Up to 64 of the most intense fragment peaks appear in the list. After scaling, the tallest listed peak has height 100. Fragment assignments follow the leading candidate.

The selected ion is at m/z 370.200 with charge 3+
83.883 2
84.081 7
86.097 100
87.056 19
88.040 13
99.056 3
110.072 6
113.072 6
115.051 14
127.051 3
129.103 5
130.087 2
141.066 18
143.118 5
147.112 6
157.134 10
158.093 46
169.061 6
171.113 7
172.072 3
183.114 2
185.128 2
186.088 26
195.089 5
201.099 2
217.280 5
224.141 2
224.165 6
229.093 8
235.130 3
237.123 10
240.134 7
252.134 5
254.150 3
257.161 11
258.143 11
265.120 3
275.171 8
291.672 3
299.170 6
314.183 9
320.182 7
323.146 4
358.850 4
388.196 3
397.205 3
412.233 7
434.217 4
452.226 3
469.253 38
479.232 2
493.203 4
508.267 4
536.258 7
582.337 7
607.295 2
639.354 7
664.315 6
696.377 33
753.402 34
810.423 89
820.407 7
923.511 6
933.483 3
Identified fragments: 84.081 is immonium K-NH3, 86.097 is immonium L/I, 87.056 is a1, 110.072 is immonium H, 115.051 is int(GG), 129.103 is y1-H2O, 130.087 is y1-NH3, 143.118 is int(IG-CO), 147.112 is y1, 157.134 is int(AI-CO), 158.093 is a2, 169.061 is b2-NH3, 171.113 is int(IG), 172.072 is int(GGG), 185.128 is int(AI), 186.088 is b2, 195.089 is int(GH), 229.093 is int(GGGG), 235.130 is y4²⁺, 257.161 is y2-H2O, 258.143 is y2-NH3, 275.171 is y2, 291.672 is y5²⁺, 299.170 is b3, 320.182 is y6²⁺, 323.146 is int(GHQ), 397.205 is y9-NH3²⁺, 412.233 is y3, 452.226 is b6-H2O, 469.253 is y4, 582.337 is y5, 639.354 is y6, 696.377 is y7, 753.402 is y8, 810.423 is y9, 923.511 is y10
Suggested sequence: NAIGGGGIGHQK (secure)
Modified residues: none; Monoisotopic mass: 1107.5785 Da; Matched intensity: 80%; Cleavages seen: 10 of 11; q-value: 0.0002; Protein's organism: Homo sapiens; Measured neutral mass: 1107.578 Da

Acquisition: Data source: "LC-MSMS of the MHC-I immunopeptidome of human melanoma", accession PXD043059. Material from Homo sapiens was analysed. Experimental condition: extract: MHC class I immunoprecipitated peptides. Undigested sample; no protease applied. What were the spectra measured on? orbitrap.